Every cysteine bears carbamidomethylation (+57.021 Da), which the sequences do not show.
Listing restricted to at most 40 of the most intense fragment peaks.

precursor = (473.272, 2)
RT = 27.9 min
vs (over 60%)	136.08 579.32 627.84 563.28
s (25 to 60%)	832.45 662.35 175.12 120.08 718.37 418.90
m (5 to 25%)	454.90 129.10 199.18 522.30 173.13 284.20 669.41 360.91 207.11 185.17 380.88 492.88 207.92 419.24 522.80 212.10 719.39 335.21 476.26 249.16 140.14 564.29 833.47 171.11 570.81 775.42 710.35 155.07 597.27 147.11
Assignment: IGLVSVSDR - very high
Calculated monoisotopic mass: 944.5291 Da
Explained intensity: 26%
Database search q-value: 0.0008
Residues the ladder does not order: V6-D8
Fragment ions: 171.11 (b2) | 175.12 (y1) | 284.20 (b3) | 476.26 (y4) | 563.28 (y5) | 662.35 (y6) | 775.42 (y7) | 832.45 (y8)

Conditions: Digestion protease: trypsin. The spectra come from LTQ Orbitrap Elite, and fragmentation was by HCD.